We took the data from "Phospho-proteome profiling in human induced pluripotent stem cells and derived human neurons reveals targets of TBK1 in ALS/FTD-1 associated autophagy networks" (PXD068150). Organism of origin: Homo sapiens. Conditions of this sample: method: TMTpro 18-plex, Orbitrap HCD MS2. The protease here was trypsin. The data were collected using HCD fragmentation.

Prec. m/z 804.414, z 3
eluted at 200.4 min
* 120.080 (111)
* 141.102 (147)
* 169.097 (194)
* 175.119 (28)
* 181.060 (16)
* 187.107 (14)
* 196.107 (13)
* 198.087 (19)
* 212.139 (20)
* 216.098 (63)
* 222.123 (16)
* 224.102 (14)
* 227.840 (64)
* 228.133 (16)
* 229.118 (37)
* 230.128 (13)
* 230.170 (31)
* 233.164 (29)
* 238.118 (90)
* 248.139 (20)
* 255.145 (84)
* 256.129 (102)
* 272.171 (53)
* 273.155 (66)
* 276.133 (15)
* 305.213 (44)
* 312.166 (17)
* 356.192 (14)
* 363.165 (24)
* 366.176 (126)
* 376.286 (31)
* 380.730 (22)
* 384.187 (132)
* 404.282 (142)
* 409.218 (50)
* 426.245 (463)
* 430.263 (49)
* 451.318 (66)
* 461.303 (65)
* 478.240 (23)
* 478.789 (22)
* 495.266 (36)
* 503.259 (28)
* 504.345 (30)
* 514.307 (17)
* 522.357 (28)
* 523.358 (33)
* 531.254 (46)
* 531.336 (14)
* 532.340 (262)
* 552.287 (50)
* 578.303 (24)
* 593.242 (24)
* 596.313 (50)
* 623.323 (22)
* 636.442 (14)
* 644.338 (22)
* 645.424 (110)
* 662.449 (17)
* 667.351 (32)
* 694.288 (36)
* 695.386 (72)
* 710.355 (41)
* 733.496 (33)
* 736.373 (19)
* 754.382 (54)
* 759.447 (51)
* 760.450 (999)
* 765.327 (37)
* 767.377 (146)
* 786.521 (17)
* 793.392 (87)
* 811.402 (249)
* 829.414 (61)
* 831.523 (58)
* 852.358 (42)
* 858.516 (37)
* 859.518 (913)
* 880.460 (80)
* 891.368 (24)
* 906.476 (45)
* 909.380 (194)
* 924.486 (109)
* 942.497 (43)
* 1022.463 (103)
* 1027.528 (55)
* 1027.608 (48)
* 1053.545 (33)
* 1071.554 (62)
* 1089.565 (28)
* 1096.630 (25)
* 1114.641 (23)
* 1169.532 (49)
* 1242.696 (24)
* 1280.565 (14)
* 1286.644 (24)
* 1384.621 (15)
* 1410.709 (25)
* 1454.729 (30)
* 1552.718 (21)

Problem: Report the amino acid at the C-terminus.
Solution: Arginine [R].

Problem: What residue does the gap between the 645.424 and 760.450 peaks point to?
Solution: Gap of 115.026 observed, consistent with residue mass 115.027 for aspartate (D).

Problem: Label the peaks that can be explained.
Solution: 175.12 is y1 +R; 272.17 is y2 +P; 426.25 is y4 +PG; 593.24 is y5 +S[Phospho]; 694.29 is y6 +T; 765.33 is y7 +A; 852.36 is y8 +S; 909.38 is y9 +G; 1022.46 is y10 +L; 1169.53 is y11 +F; 1384.62 is y13 +SQ; 1552.72 is y15 +PA; 404.28 is b1 +[TMTpro]-V; 461.30 is b2 +G; 532.34 is b3 +A; 645.42 is b4 +L; 760.45 is b5 +D; 859.52 is b6 +V; 1027.61 is b8 +PA; 1114.64 is b9 +S; 1242.70 is b10 +Q; 255.15 is y2-NH3; 312.17 is y3-NH3; 409.22 is y4-NH3; 495.27 is y5-H3PO4; 248.14 is y5-H3PO4++; 596.31 is y6-H3PO4; 667.35 is y7-H3PO4; 754.38 is y8-H3PO4; 811.40 is y9-H3PO4; 891.37 is y9-H2O; 924.49 is y10-H3PO4; 1071.55 is y11-H3PO4; 1280.57 is y12-NH3; 1286.64 is y13-H3PO4; 1454.73 is y15-H3PO4; 1096.63 is b9-H2O; 376.29 is a1; 504.35 is a3; 831.52 is a6; 141.10 is int PA-CO; 169.10 is int PA; 198.09 is int SQ-H2O; 216.10 is int SQ; 229.12 is int LD; 238.12 is int PAS-H2O; 256.13 is int PAS; 276.13 is int QF; 363.17 is int SQF; 384.19 is int PASQ; 531.25 is int PASQF; 644.34 is int PASQFL; 120.08 is imm. F; 305.21 is whole tag

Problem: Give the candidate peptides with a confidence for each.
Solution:
* [TMTpro]-VGALDVPASQFLGSATS[Phospho]PGPR (confidence 0.99)